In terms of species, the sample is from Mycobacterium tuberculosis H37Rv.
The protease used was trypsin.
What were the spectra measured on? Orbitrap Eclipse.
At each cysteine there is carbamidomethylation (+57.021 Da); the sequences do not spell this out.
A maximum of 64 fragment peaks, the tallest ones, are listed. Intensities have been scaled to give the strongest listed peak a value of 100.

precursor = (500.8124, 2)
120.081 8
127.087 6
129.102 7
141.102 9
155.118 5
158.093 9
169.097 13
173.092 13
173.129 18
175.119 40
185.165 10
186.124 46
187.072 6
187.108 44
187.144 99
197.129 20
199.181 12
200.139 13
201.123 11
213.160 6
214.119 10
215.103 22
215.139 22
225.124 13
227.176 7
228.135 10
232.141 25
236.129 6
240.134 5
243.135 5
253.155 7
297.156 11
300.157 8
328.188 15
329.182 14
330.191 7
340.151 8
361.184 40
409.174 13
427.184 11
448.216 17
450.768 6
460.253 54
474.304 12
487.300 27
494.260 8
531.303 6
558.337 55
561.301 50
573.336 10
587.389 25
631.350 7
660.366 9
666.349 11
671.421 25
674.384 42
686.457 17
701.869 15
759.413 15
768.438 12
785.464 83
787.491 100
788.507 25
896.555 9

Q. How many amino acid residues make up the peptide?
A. Residues: 9.

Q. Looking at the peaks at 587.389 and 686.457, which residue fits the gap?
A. Gap: 99.068 | Match: valine (V) | Residue mass: 99.068

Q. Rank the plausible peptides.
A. NVTVISIVR
Estimated probability: 0.99

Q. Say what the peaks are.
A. {"175.119": "y1", "474.304": "y4", "587.389": "y5", "686.457": "y6", "214.119": "b2", "158.093": "y1-17", "297.156": "b3-18", "186.124": "a2"}
Likely co-fragmented peptide: TLNLAAQLR [z=2] - b2 215.139, b3 329.182, y4 487.300, y5 558.337, y6 671.421, y7 785.464